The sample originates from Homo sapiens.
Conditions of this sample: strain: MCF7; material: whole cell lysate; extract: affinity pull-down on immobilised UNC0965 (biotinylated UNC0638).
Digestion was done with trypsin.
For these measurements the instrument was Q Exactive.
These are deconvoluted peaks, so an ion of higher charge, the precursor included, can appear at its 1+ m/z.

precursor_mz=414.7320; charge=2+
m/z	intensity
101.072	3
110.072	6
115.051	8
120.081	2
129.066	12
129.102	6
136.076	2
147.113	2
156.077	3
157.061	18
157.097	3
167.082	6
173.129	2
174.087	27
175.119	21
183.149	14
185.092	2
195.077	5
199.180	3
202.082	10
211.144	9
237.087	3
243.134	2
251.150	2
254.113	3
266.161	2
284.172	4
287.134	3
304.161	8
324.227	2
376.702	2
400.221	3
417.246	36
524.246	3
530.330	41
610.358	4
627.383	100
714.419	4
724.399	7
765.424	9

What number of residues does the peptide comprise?
It contains 7 residues.

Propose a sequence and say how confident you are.
NSPLLER
Chance of being right: 0.99

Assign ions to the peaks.
157.097 (int(SP-CO)), 167.082 (int(SP-H2O)), 174.087 (a2), 175.119 (y1), 183.149 (int(PL-CO)), 185.092 (int(SP)), 202.082 (b2), 211.144 (int(PL)), 243.134 (int(LE)), 287.134 (y2-NH3), 304.161 (y2), 324.227 (int(PLL)), 400.221 (y3-NH3), 417.246 (y3), 530.330 (y4), 610.358 (y5-NH3), 627.383 (y5), 714.419 (y6)

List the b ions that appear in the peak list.
b2.

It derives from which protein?
Serine/threonine-protein kinase MARK2 (MARK2, Q7KZI7), residues 485 to 491.

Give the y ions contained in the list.
y1, y2, y3, y4, y5 and y6.

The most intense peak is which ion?
The signal at m/z 627.383 corresponds to y5, namely the last 5 residues (PLLER), charge 1+.